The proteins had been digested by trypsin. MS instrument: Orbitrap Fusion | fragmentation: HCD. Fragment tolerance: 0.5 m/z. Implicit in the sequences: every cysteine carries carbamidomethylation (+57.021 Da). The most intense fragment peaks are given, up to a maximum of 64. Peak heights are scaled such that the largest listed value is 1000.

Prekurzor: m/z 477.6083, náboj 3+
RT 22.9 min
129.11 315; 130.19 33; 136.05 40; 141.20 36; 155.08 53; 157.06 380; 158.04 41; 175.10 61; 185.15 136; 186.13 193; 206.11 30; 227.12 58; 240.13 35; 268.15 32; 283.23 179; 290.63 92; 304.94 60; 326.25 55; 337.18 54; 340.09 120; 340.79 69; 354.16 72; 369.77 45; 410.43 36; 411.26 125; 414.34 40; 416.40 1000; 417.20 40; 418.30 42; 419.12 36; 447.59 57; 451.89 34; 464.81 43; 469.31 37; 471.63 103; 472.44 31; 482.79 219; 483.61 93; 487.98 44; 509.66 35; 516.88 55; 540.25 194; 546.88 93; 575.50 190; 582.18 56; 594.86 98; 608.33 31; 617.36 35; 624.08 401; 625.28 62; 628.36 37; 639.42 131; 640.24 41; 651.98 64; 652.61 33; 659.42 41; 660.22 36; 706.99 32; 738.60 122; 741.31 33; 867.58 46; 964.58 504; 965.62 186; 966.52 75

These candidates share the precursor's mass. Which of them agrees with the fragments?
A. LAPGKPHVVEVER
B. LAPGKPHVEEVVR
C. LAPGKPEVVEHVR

The answer is C.

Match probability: 0.99
Assigned peaks: y(1) 175.10; y(3) 411.26; y(3)^2+ 206.11; y(4) 540.25; y(5) 639.42; y(6) 738.60; y(6)^2+ 369.77; y(7) 867.58; y(8) 964.58; y(8)^2+ 482.79; y(9)^2+ 546.88; y(10)^2+ 575.50; y(11)^2+ 624.08; y(11)^3+ 416.40; y(12)^2+ 659.42; b(2) 185.15; y(1)-H2O or a(2) 157.06; p-H2O^3+ 471.63; y(5) iso1 640.24; y(8) iso1 965.62